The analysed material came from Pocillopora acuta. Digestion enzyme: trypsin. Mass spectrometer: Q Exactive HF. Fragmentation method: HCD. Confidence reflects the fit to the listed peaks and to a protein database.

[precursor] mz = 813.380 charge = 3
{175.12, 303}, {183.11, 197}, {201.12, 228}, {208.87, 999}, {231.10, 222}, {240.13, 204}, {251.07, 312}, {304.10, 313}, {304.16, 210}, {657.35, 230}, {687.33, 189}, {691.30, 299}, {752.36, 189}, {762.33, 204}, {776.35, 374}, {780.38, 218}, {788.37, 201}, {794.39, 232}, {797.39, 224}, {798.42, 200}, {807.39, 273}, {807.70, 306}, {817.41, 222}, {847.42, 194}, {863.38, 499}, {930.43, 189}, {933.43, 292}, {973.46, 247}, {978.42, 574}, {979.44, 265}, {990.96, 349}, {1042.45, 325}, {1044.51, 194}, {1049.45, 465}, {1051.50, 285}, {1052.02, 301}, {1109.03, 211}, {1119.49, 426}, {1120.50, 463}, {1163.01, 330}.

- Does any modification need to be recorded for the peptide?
  None to report.

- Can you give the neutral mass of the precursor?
  It comes to 2437.118 Da, via (m/z − 1.00728) × 3.

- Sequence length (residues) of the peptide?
  It contains 23 residues.

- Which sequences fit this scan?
  1. ISAADDARKEFNAADTASNDAER	high, 99%

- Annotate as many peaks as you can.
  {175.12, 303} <y1+>, {183.11, 197} <b2-H2O+>, {201.12, 228} <b2+>, {208.87, 999} <n/a>, {231.10, 222} <n/a>, {240.13, 204} <n/a>, {251.07, 312} <n/a>, {304.10, 313} <n/a>, {304.16, 210} <y2+>, {657.35, 230} <n/a>, {687.33, 189} <n/a>, {691.30, 299} <y6+>, {752.36, 189} <n/a>, {762.33, 204} <y7+>, {776.35, 374} <n/a>, {780.38, 218} <n/a>, {788.37, 201} <b15++>, {794.39, 232} <n/a>, {797.39, 224} <n/a>, {798.42, 200} <n/a>, {807.39, 273} <precursor-H2O+++>, {807.70, 306} <precursor-NH3+++>, {817.41, 222} <n/a>, {847.42, 194} <n/a>, {863.38, 499} <y8+>, {930.43, 189} <n/a>, {933.43, 292} <y17++>, {973.46, 247} <n/a>, {978.42, 574} <y9+>, {979.44, 265} <n/a>, {990.96, 349} <y18++>, {1042.45, 325} <n/a>, {1044.51, 194} <n/a>, {1049.45, 465} <y10+>, {1051.50, 285} <n/a>, {1052.02, 301} <n/a>, {1109.03, 211} <n/a>, {1119.49, 426} <y21++>, {1120.50, 463} <y11+>, {1163.01, 330} <y22++>.